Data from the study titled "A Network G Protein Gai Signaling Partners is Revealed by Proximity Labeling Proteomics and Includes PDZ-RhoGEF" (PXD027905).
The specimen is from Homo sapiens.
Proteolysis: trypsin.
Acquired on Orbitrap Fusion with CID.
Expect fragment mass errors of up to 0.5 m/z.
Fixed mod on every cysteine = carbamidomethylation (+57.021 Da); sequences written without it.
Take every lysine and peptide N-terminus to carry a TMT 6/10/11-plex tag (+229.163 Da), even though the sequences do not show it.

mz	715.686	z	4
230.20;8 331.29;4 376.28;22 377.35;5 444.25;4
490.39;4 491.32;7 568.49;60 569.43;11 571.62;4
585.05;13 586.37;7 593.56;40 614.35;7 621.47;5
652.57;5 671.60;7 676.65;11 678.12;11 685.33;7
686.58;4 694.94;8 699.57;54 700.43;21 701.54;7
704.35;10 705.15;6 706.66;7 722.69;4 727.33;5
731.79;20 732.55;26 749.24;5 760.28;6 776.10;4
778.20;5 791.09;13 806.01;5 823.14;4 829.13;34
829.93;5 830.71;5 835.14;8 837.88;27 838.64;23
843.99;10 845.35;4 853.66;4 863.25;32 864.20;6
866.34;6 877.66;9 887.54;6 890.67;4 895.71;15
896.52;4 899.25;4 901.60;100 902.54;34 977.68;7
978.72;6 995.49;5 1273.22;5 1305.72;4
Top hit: TIGILTKPDLVDKGTEDK, probability 99%
Mods: only the fixed ones; Share of listed intensity explained: 44%; Cleavages seen: 11 of 17; From protein: Interferon-induced GTP-binding protein Mx1 (MX1, P20591); Protein positions: 242-259; Neutral mass: 2858.715 Da
Explained peaks: 376.28 is y1; 491.32 is y2; 568.49 is y6++; 731.79 is y9++; 837.88 is y11++; 678.12 is y12+++; 843.99 is y17+++; 331.29 is b1; 444.25 is b2; 614.35 is b4; 727.33 is b5; 593.56 is b7++; 699.57 is b9++; 863.25 is b12++; 694.94 is b13+++; 704.35 is y4-NH3; 829.13 is b17+++ or y11-H2O++; 377.35 is y1 13C